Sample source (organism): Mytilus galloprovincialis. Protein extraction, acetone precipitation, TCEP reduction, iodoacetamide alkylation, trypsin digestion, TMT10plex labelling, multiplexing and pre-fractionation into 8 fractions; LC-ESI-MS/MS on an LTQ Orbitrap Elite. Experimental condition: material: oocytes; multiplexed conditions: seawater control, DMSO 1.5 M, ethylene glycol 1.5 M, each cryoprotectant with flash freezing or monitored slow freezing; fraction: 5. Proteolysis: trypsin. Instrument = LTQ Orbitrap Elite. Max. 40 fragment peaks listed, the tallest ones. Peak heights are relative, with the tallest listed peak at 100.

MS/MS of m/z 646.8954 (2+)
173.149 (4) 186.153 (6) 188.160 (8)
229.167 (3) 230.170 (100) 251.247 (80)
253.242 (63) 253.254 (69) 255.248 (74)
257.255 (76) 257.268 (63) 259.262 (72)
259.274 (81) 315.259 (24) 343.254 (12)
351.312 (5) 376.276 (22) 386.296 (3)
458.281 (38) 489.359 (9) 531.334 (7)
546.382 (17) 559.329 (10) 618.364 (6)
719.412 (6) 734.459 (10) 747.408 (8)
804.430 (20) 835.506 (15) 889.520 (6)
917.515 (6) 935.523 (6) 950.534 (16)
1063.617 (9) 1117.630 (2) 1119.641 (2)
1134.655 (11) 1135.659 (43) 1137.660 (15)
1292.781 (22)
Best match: [TMT6plex]-IDTSTGLK[TMT6plex] [confident, 99%]
PTMs: a TMT 6/10/11-plex tag on the N-terminus and a TMT 6/10/11-plex tag on K8
Chemical formula: C51[13C]8H103N11[15N]2O18
Precursor mass error: +0.7 ppm
Explained intensity: 33%
From protein: Uncharacterized protein (MGAL_10B092382B, A0A8B6HP92)
Residues: 789-796
Species: Mytilus galloprovincialis
Order not shown by the fragments: S4-T5
Fragment annotation: tag ion (230.170) | a1 (315.259) | b1 (343.254) | y1 (376.276) | b2 (458.281) | y2 (489.359) | a3 (531.334) | y3 (546.382) | b3 (559.329) | a5 (719.412) | y5 (734.459) | b5 (747.408) | b6 (804.430) | y6 (835.506) | a7 (889.520) | b7 (917.515) | y7 (950.534) | precursor (1292.781)